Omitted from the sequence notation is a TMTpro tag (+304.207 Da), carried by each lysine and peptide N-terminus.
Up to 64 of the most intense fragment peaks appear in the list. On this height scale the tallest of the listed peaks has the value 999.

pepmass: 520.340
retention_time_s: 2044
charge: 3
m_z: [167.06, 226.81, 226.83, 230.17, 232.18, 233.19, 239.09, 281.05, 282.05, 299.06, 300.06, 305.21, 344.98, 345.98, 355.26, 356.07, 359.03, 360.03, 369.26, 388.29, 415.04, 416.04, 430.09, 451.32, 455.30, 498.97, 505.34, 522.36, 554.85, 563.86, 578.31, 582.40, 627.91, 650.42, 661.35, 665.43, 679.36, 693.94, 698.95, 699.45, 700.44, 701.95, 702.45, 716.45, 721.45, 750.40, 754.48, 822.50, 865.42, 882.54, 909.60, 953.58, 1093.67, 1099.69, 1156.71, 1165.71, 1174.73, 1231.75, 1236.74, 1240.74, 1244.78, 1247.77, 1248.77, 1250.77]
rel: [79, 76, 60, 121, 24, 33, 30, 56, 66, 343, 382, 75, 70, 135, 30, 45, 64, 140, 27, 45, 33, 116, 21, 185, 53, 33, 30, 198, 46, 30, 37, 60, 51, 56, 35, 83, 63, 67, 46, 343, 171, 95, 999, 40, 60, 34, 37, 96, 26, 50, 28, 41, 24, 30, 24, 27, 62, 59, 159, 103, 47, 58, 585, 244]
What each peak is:
whole tag	305.21
b_1^2	369.26
y_1	451.32
b_3^2	455.30
y_2-NH3	505.34
y_2	522.36
b_6^2	554.85
y_4	650.42
y_5	721.45
y_6	822.50
b_3	909.60
Leading candidate: KTAGAAK (very likely)
Modified residues: only the fixed ones
Share of listed intensity explained: 13%
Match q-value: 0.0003
From protein: Metalloendopeptidase (AZI85_08385, A0A150WGH7)
Protein's organism: Bdellovibrio bacteriovorus
Precursor neutral mass: 1557.998 Da
Stretches of unproven order: G4-A5
Further peaks fit a co-eluting peptide: ESGTADTAAK, 3+, precursor 520.29. Ions: b_3 578.31, b_4 679.36, b_5 750.40, b_6 865.42

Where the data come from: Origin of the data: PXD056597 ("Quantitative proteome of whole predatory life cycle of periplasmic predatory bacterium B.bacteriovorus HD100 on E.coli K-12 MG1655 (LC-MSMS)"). Origin (species): Bdellovibrio bacteriovorus HD100. The protease used was trypsin. Tandem mass spectra were obtained on Orbitrap Fusion Lumos.